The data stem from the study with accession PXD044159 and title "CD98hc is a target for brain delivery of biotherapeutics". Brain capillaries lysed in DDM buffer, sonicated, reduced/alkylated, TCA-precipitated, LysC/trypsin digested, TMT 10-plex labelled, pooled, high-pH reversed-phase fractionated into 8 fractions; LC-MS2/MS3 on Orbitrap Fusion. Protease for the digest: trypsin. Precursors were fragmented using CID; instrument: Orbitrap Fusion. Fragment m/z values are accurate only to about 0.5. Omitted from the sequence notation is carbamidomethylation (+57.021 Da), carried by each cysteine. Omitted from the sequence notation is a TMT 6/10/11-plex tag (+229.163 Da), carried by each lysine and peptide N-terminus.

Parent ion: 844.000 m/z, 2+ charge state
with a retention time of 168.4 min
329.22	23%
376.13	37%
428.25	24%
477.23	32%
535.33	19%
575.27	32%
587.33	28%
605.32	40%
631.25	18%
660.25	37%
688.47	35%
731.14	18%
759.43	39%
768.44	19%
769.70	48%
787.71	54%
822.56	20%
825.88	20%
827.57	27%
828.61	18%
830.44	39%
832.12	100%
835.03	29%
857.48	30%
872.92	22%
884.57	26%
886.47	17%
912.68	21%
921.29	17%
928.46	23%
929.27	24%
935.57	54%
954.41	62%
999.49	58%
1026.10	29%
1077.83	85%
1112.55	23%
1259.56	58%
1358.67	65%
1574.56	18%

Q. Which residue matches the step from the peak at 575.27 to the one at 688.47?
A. Here the gap is 113.20, a match for leucine or isoleucine (L/I) with its residue mass of 113.08.

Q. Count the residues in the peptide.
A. Peptide length = 13 residues.

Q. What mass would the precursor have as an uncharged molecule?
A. 1685.985 Da, where the mass equals 2 times (m/z − 1.00728).

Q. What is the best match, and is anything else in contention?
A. VVFIAAPELETLR
Est. probability: 99%

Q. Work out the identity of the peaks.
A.
1358.67 y_12
1259.56 y_11
999.49 y_9
830.44 b_6
759.43 b_5
688.47 b_4
575.27 b_3
857.48 y_7
835.03 precursor-H2O 2+
428.25 b_2
329.22 b_1
1112.55 y_10
928.46 y_8
631.25 y_5

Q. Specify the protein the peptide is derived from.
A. Protein PALS2 (PALS2, Q9NZW5), residues 453 to 465.